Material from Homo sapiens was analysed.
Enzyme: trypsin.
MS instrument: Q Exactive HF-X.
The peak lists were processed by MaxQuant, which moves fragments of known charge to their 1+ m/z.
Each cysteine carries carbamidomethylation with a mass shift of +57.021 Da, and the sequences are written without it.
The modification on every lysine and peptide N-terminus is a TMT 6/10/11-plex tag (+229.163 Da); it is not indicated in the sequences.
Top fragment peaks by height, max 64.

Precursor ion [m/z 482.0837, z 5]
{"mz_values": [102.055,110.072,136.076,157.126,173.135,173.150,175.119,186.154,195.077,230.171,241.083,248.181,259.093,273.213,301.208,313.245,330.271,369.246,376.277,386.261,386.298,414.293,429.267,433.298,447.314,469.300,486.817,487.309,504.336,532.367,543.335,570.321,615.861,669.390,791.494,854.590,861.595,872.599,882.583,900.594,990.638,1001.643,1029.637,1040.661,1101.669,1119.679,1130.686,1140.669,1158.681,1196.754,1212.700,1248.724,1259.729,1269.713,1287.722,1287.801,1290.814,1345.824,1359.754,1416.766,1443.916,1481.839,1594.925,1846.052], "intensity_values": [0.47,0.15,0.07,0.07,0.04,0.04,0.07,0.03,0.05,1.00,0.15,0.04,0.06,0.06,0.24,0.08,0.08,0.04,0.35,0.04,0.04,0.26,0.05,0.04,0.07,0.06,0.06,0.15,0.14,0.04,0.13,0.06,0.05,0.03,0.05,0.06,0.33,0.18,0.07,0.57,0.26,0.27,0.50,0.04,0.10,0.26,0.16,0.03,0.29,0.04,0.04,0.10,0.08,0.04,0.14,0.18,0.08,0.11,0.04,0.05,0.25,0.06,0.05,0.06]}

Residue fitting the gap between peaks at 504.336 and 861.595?
That is a gap of 357.259, so it matches lysine (K) with a TMT 6/10/11-plex tag (residue mass 357.258).

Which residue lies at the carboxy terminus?
Lysine, symbol K.

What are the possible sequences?
ALEKEEEEEKQK 0.99

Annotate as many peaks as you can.
376.277 is y1+, 504.336 is y2+, 861.595 is y3+, 990.638 is y4+, 1119.679 is y5+, 1248.724 is y6+, 301.208 is b1+, 414.293 is b2+, 543.335 is b3+, 900.594 is b4+, 1029.637 is b5+, 1158.681 is b6+, 1287.722 is b7+, 1416.766 is b8+, 487.309 is y2-NH3+, 486.817 is y4-H2O++, 1101.669 is y5-H2O+, 615.861 is y6-H2O++, 1359.754 is y7-H2O+, 1846.052 is y9-H2O+, 882.583 is b4-H2O+, 1140.669 is b6-H2O+, 1269.713 is b7-H2O+, 273.213 is a1+, 386.298 is a2+, 872.599 is a4+, 1001.643 is a5+, 1130.686 is a6+, 1259.729 is a7+, 241.083 is internal-EE-H2O, 259.093 is internal-EE, 102.055 is Imm-E, 230.171 is intact tag